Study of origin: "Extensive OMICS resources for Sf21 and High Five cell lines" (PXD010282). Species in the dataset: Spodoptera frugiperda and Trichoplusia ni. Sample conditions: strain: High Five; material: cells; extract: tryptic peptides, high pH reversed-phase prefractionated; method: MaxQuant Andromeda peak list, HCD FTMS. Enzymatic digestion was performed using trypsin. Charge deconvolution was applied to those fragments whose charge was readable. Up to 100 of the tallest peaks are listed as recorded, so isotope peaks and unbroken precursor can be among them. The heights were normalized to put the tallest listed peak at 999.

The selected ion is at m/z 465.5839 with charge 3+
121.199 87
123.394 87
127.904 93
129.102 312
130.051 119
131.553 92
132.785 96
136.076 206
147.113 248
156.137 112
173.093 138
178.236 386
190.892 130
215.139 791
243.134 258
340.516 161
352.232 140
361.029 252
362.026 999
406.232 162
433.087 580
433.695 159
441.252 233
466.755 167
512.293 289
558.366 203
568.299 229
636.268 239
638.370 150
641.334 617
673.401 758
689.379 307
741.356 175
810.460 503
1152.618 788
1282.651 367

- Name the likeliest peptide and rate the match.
  LEEAAAHDAALRK
Match probability: 0.99

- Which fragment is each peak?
  147.113 is y1 +K; 558.366 is y5; 673.401 is y6 +D; 810.460 is y7 +H; 441.252 is y8++ +A; 512.293 is y10++ +AA; 1152.618 is y11 +E; 641.334 is y12++ +E; 243.134 is b2 +LE; 129.102 is y1-H2O; 568.299 is y11-NH3++; 215.139 is a2

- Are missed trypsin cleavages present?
  The chain stayed uncut after R12, which makes 1.

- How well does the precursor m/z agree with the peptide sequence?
  Computed m/z 465.5844, giving -1.1 ppm error.